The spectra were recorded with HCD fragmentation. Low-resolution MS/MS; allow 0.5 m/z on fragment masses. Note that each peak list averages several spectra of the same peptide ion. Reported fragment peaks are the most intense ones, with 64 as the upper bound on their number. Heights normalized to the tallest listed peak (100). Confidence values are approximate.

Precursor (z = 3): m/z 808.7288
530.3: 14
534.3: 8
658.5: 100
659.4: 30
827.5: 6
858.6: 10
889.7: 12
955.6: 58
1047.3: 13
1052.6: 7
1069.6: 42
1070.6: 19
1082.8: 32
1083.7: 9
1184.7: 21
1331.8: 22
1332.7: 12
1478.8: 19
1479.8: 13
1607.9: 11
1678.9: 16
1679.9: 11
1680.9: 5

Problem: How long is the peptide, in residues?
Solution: Residue count: 21.

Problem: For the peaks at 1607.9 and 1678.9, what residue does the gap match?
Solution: Gap: 71.0 | Match: alanine (A) | Residue mass: 71.0

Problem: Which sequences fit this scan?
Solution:
#1 IFADEAVAEFFDNPTVPREEK, probability 99%

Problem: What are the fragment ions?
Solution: y5+ = 658.5; y7+ = 858.6; y8+ = 955.6; y9+ = 1069.6; y10+ = 1184.7; y11+ = 1331.8; y12+ = 1478.8; y13+ = 1607.9; y14+ = 1678.9; y15++ = 889.7; y18++ = 1047.3; y19++ = 1082.8; y9-NH3+ = 1052.6; y5+ 13C = 659.4; y9+ 13C = 1070.6; y11+ 13C = 1332.7; y12+ 13C = 1479.8; y14+ 13C = 1679.9

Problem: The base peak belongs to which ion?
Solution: The peak at m/z 658.5 comes from y5+, that is, the last 5 residues (PREEK), charge 1+.